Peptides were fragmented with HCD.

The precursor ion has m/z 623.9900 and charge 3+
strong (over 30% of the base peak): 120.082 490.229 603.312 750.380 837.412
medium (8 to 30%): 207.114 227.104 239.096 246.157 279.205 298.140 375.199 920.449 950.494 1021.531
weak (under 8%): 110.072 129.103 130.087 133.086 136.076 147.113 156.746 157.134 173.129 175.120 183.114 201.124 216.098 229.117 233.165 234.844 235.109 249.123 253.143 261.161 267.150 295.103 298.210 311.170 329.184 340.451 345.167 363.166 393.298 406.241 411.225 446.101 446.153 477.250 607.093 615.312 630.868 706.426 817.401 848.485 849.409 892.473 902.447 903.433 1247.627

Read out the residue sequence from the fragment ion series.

The precursor at m/z 623.9900 with charge 3+ has a neutral mass of 1868.948 Da.

Start at 19.018 (water plus a proton) and follow the y series from the C-terminus:
y1 175.120: +156.102 = R
y2 246.157: +71.037 = A
y3 375.199: +129.042 = E
y4 490.229: +115.030 = D
y5 603.312: +113.083 = L/I
y6 750.380: +147.068 = F
y7 837.412: +87.032 = S
y8 950.494: +113.082 = L/I
y9 1021.531: +71.037 = A
y11 1247.627: +226.096 = a gap consistent with E + P
Between the last y ion and the whole peptide (MH+): 622.33 = an open gap

We read the b series from the N-terminus, starting from a proton (1.007):
b2 201.124: +200.117 = a gap consistent with L/I + S, or T + V
b3 329.184: +128.060 = Q
b 849.409: +520.225 = an open gap
b 920.449: +71.040 = A

The complement of y 1247.627 lies 294.15 from b 329.184: perhaps F + F

Partial sequence: [200.117 Da]Q[294.15 Da][226.096 Da]ALSFLDEAR. L stands for leucine or isoleucine, which have the same mass.

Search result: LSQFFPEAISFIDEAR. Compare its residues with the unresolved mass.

200.117 Da is LS, whose residues add up to 200.116.
294.15 Da is FF, whose residues add up to 294.137.
226.096 Da is PE, whose residues add up to 226.095.
Its calculated mass is 1868.931 Da, and the precursor gives 1868.948.

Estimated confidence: near certain
Assigned peaks: 175.120 y1, 246.157 y2, 375.199 y3, 490.229 y4, 603.312 y5, 750.380 y6, 837.412 y7, 950.494 y8, 1021.531 y9, 1247.627 y11, 201.124 b2, 329.184 b3, 849.409 b7, 920.449 b8, 615.312 y11-18^2, 183.114 b2-18, 311.170 b3-18, 902.447 b8-18, 903.433 b8-17, 173.129 a2, 207.114 internal SF-28, 216.098 internal SQ, 227.104 internal PE, 229.117 internal ID, 233.165 internal FI-28, 235.109 internal SF, 261.161 internal FI, 298.140 internal PEA, 363.166 internal SQF, 411.225 internal PEAI, 120.082 immonium F